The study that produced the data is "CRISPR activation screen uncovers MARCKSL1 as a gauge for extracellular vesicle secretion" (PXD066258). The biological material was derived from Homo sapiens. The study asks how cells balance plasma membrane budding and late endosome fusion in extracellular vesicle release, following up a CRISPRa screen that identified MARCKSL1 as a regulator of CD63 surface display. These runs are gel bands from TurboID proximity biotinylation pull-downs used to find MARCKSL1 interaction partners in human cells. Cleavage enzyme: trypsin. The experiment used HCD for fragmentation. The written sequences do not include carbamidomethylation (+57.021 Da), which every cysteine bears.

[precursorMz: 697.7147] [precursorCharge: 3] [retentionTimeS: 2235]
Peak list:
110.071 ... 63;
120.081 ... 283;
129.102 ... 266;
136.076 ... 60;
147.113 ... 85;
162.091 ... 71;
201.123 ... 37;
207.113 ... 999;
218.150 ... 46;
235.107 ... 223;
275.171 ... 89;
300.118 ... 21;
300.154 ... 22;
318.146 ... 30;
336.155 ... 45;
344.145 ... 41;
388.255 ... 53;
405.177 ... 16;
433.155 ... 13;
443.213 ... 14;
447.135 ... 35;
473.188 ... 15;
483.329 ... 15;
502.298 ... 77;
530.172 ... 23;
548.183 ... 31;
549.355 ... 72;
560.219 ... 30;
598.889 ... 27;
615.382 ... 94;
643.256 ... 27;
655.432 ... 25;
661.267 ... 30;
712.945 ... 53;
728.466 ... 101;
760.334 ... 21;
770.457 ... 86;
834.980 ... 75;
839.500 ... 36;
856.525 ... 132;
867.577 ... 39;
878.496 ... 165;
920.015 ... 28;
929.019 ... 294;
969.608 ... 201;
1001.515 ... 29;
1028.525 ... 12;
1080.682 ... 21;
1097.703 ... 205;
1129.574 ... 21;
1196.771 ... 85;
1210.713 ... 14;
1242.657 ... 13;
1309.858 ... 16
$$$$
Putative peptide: SFTSEDDLVKLQILNLGAK [0.99]
Chemical formula: C93H155N23O31 | Calculated mass: 2090.1259 Da | Mass error: -1.8 ppm | Explained intensity: 89% | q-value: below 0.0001 | Species: Homo sapiens | Residues whose order the peaks leave open: S1-F2
Fragment assignments: 147.11 -> y1, 218.15 -> y2, 275.17 -> y3, 388.26 -> y4, 502.30 -> y5, 615.38 -> y6, 728.47 -> y7, 856.53 -> y8, 969.61 -> y9, 1097.70 -> y10, 549.36 -> y10++, 1196.77 -> y11, 598.89 -> y11++, 1309.86 -> y12, 655.43 -> y12++, 712.95 -> y13++, 770.46 -> y14++, 834.98 -> y15++, 878.50 -> y16++, 929.02 -> y17++, 235.11 -> b2, 336.16 -> b3, 129.10 -> y1-H2O, 201.12 -> y2-NH3, 839.50 -> y8-NH3, 1080.68 -> y10-NH3, 920.02 -> y17-H2O++, 318.15 -> b3-H2O, 405.18 -> b4-H2O, 207.11 -> a2, 344.15 -> internal-DDL, 433.16 -> internal-TSED, 443.21 -> internal-DDLV, 447.14 -> internal-SEDD, 473.19 -> internal-EDDL, 483.33 -> internal-KLQI, 120.08 -> immonium F